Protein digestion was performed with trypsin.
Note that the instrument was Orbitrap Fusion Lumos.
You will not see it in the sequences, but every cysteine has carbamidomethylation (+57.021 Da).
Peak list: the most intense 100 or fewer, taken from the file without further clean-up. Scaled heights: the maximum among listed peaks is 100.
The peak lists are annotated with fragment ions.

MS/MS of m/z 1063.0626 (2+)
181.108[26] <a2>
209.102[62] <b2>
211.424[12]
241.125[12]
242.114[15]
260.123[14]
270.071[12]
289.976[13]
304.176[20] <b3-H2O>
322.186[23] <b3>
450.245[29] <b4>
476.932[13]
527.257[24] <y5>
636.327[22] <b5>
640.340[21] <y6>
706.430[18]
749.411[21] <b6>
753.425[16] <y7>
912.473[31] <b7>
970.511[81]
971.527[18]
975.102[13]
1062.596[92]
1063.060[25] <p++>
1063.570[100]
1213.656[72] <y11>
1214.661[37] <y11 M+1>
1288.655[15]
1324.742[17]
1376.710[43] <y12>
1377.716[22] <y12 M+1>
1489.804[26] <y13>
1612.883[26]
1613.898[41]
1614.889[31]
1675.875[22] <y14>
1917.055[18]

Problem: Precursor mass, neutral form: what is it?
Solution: 2124.111 Da, i.e. (m/z − 1.00728) × 2.

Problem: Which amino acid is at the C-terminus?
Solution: Lysine (K)

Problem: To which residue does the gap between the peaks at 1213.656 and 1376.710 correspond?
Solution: They sit 163.054 apart, and that matches tyrosine (Y) (residue mass 163.063).

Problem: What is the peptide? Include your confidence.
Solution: {"HAIQWLYPYSILLGHEGK": "99%"}

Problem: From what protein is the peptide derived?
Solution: von Willebrand factor A domain-containing protein 8 (VWA8, A3KMH1), residues 335 to 352.